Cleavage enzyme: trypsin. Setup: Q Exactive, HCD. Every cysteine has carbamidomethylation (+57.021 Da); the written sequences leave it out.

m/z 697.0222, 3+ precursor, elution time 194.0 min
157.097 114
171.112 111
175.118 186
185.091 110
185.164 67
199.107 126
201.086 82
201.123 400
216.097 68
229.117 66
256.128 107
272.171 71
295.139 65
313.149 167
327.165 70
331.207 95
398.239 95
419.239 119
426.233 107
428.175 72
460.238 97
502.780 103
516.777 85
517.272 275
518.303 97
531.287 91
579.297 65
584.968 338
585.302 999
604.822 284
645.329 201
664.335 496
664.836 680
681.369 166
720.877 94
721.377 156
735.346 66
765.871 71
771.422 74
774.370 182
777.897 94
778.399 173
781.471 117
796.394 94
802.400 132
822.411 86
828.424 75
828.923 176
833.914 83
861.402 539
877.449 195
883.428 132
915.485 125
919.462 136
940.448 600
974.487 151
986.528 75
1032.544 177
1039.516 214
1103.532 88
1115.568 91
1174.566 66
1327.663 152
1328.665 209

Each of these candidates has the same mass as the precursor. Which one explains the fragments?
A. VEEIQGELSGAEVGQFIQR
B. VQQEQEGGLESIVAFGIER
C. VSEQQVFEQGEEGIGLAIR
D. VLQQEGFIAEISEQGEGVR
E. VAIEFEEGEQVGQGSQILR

D fits best. How many b and y ions match? 2 for A, 1 for B, 1 for C, 13 for D and 2 for E.

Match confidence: 99%
Fragment annotation: 175.118 (y1), 185.164 (a2), 331.207 (y3), 517.272 (y5), 645.329 (y6), 774.370 (y7), 802.400 (b7), 861.402 (y8), 915.485 (b8), 974.487 (y9), 986.528 (b9), 1103.532 (y10), 1115.568 (b10), 1174.566 (y11)